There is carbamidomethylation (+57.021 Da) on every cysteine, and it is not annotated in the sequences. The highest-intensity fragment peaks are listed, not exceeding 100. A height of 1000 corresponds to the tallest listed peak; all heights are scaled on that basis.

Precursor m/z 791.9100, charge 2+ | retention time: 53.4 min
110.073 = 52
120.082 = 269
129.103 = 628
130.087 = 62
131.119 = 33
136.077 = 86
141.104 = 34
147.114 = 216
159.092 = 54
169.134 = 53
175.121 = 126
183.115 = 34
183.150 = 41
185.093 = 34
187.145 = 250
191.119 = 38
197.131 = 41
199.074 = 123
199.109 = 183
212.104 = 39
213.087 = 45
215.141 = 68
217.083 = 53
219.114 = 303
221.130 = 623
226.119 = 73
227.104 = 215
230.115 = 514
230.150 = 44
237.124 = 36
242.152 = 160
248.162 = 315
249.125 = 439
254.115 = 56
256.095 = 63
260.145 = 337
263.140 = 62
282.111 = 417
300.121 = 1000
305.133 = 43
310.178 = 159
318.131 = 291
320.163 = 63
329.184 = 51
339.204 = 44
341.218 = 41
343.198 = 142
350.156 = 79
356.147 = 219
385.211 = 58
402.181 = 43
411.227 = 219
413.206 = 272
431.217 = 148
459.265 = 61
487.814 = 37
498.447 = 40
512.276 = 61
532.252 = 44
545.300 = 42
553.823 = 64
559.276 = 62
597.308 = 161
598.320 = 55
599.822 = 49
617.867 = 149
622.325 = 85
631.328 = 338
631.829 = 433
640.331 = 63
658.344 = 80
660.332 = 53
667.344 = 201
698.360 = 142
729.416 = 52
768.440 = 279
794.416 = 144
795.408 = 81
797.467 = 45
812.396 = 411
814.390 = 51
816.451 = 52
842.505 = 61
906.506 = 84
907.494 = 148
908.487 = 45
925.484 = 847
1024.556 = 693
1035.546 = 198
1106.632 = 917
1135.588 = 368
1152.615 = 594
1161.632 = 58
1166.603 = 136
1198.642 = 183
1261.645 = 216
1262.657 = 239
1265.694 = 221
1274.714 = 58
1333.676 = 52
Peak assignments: 147.114 [y1 +K], 248.162 [y2 +T], 411.227 [y3 +Y], 597.308 [y4 +W], 698.360 [y5 +T], 812.396 [y6 +N], 925.484 [y7 +L], 1024.556 [y8 +V], 1152.615 [y9 +Q], 1265.694 [y10 +L], 217.083 [b2 +DT], 318.131 [b3 +T], 431.217 [b4 +L], 559.276 [b5 +Q], 658.344 [b6 +V], 129.103 [y1-H2O], 130.087 [y1-NH3], 230.150 [y2-H2O], 1135.588 [y9-NH3], 199.074 [b2-H2O], 300.121 [b3-H2O], 413.206 [b4-H2O], 640.331 [b6-H2O], 329.184 [internal LNT], 341.218 [internal LQV], 343.198 [internal TLQ], 402.181 [internal NTW], 136.077 [Y immonium], 159.092 [W immonium]
ID: DTTLQVLNTWYTK, probability 90%
Mods: none; Formula: C72H111N17O23; From protein: Olfactomedin-4 (OLFM4, Q6UX06); Position in protein: 412-424; Taxon: Homo sapiens; Order taken from the database: D1-T2

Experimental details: The specimen is from Homo sapiens. Precursors were fragmented using HCD.